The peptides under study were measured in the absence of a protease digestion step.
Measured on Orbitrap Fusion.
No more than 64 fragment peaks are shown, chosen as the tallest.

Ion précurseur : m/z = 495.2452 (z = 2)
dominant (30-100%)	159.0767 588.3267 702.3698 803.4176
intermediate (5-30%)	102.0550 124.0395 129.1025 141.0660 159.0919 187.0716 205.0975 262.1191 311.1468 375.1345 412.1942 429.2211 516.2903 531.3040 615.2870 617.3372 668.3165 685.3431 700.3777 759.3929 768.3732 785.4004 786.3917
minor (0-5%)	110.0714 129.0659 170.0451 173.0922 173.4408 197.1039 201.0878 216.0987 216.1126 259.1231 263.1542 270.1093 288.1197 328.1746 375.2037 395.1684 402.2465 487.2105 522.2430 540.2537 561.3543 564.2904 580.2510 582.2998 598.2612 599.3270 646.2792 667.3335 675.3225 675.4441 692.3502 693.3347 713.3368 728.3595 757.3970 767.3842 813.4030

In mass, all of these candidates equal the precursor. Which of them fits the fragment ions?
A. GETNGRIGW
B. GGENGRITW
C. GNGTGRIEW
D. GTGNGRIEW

A, that is, GETNGRIGW. Series b and y, matched ions: 10 for A, 2 for B, 2 for C and 4 for D.

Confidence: 0.99
Explained peaks: {"y1": 205.0975, "y2": 262.1191, "y3": 375.2037, "y4": 531.3040, "y5": 588.3267, "y6": 702.3698, "y7": 803.4176, "b2": 187.0716, "b3": 288.1197, "b6": 615.2870, "y6-NH3": 685.3431, "y7-NH3": 786.3917, "b3-H2O": 270.1093, "b6-NH3": 598.2612, "b8-H2O": 767.3842, "a2": 159.0767, "int TN": 216.0987, "int NGR": 328.1746, "int TNGR": 429.2211, "E immonium": 102.0550, "W immonium": 159.0919}